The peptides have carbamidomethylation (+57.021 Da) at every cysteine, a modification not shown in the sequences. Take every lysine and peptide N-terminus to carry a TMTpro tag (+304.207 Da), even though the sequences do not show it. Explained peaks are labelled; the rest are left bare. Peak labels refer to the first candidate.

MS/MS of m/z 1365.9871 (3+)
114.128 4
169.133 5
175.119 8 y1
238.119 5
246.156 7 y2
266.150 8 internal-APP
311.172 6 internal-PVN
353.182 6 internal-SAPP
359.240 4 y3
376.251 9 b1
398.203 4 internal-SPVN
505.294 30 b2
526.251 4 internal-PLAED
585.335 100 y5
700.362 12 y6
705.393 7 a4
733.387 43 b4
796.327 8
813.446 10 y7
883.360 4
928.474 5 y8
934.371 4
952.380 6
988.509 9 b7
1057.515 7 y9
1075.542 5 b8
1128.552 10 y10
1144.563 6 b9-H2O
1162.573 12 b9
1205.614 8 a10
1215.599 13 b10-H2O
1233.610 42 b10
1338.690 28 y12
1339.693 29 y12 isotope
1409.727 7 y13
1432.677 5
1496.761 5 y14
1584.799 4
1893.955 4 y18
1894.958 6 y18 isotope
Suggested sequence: AEPMPSASSAPPASSLY(+79.97)SSPVNSSAPLAEDIDPELAR
Confidence: 45%
Not ruled out: AEPMPSASSAPPASSLYSS(+79.97)PVNSSAPLAEDIDPELAR 30%; AEPMPSASSAPPAS(+79.97)SLYSSPVNSSAPLAEDIDPELAR 5%; AEPMPSASSAPPASS(+79.97)LYSSPVNSSAPLAEDIDPELAR 5%
The doubt is over which residue is modified.
From protein: Hepatocyte growth factor-regulated tyrosine kinase substrate (HGS, O14964); Position in protein: 292-328

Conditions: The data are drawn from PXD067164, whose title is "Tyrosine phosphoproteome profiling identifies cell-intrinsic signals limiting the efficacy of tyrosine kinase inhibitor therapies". Sample origin: Homo sapiens. Tyrosine phosphoproteome profiling of tyrosine kinase-driven non-small cell lung cancer cell lines that are tolerant or sensitive to genotype-matched kinase inhibitors (MET, ALK, EGFR), comparing basal and inhibitor-treated phosphotyrosine signaling. Each run is one TMTpro multiplex combining several cell lines and treatment conditions for one driver kinase. Conditions of this sample: material: cultured cancer cells; medium: RPMI-1640 with 10% FBS; extract: phosphotyrosine peptide immunoprecipitation then Fe-NTA enrichment. Peptides were generated by digestion with trypsin. Instrument: Orbitrap Exploris 480, HCD.